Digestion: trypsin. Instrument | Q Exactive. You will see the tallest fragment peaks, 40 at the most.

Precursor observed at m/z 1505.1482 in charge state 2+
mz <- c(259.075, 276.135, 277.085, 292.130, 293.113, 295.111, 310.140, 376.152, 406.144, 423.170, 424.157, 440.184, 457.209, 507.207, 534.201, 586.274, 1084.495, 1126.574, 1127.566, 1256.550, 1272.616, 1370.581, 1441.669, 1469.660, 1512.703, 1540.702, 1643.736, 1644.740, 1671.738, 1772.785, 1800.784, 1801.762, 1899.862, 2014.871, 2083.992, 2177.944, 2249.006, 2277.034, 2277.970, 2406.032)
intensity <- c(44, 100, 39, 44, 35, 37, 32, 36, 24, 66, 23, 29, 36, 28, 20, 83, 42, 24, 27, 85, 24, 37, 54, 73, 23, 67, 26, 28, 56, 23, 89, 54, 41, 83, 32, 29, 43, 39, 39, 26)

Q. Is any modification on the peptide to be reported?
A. Yes. To report: oxidation on M21.

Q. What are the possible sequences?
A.
1. NEWRPSWQGDNVAMEVDYVEM(+15.99)FQY (0.99)

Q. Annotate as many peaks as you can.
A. 276.135 -> FQ internal, 1800.784 -> b15+, 1256.550 -> b10+, 2014.871 -> b17+, 586.274 -> b4+, 1469.660 -> b12+, 1540.702 -> b13+, 423.170 -> M(+15.99)FQ internal, 1671.738 -> b14+, 1441.669 -> a12+, 292.130 -> y2-H2O+, 259.075 -> EM(+15.99)-H2O internal, 2249.006 -> a19+, 1084.495 -> b8+, 1899.862 -> b16+, 277.085 -> EM(+15.99) internal, 2277.034 -> b19+, 295.111 -> M(+15.99)F internal, 1370.581 -> b11+, 376.152 -> VEM(+15.99) internal, 457.209 -> y3+, 293.113 -> y2-NH3+, 310.140 -> y2+, 2177.944 -> b18+, 440.184 -> y3-NH3+, 1644.740 -> a14+ M+1, 507.207 -> EVDY internal, 1643.736 -> a14+, 2406.032 -> b20+, 406.144 -> EM(+15.99)F-H2O internal, 1512.703 -> a13+, 1772.785 -> a15+, 424.157 -> EM(+15.99)F internal

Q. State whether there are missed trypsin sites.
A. Missed cleavages: none.